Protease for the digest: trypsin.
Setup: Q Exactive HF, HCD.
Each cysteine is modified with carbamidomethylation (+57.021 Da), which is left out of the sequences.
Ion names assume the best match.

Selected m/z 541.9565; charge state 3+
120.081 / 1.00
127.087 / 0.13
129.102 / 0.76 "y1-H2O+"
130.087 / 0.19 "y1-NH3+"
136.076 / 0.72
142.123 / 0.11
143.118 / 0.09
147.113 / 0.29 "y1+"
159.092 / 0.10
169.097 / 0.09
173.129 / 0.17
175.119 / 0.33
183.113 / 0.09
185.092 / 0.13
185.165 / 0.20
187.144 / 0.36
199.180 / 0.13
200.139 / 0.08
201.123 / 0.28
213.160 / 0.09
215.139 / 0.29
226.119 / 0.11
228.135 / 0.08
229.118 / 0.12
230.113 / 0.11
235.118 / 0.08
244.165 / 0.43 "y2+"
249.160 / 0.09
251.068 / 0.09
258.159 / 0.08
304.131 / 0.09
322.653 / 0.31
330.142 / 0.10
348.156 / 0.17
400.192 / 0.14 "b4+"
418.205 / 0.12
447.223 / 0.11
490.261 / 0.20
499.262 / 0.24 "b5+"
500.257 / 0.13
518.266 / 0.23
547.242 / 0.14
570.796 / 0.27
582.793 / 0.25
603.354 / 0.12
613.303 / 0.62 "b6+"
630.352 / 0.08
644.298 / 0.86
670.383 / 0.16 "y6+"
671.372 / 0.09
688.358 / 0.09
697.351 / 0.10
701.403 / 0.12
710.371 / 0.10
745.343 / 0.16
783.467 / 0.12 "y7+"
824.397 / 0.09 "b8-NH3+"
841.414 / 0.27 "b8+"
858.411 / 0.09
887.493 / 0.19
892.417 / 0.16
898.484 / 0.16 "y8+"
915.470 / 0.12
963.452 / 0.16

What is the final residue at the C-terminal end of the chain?
Lysine, symbol K.

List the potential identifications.
RADGVNIDIESPIPK (confidence 90%)
Likely interfering peptide: ITPSYVAFTPENER (3+, m/z 541.94): 175.119 is y1+, 215.139 is b2+, 418.205 is y3+, 644.298 is y5+, 745.343 is y6+, 892.417 is y7+, 963.452 is y8+